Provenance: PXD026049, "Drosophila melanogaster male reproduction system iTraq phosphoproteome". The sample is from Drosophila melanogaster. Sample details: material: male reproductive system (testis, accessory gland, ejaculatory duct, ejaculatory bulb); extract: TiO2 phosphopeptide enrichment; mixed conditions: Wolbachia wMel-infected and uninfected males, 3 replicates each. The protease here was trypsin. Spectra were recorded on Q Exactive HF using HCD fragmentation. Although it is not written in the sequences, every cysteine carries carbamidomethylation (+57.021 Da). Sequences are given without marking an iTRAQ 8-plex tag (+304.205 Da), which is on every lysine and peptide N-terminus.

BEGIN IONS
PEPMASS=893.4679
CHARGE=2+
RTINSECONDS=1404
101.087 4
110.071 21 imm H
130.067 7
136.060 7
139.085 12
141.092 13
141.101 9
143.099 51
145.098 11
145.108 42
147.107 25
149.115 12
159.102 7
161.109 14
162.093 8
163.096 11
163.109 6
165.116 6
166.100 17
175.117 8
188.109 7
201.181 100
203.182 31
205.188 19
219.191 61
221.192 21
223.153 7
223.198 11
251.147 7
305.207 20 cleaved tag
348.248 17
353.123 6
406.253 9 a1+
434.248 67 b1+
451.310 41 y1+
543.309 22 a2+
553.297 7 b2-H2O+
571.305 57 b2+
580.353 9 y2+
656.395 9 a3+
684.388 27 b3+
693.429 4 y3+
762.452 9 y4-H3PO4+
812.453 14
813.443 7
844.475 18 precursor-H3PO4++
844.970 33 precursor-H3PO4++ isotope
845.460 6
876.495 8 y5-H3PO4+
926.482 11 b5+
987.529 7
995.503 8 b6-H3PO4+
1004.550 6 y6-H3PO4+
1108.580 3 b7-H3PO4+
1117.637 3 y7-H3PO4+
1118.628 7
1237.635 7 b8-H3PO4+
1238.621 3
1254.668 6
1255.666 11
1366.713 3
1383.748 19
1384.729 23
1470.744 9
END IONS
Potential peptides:
1) EHIQNS(ph)LEK	near certain, 99%
Modified residues: phosphorylation on S6
Calculated mass: 1784.9283 Da
Mass error: -4.0 ppm
Protein: Probable elongation factor 1-delta (eEF1delta, Q9VL18)
Neutral mass: 1784.921 Da
Residues the ladder does not order: Q4-N5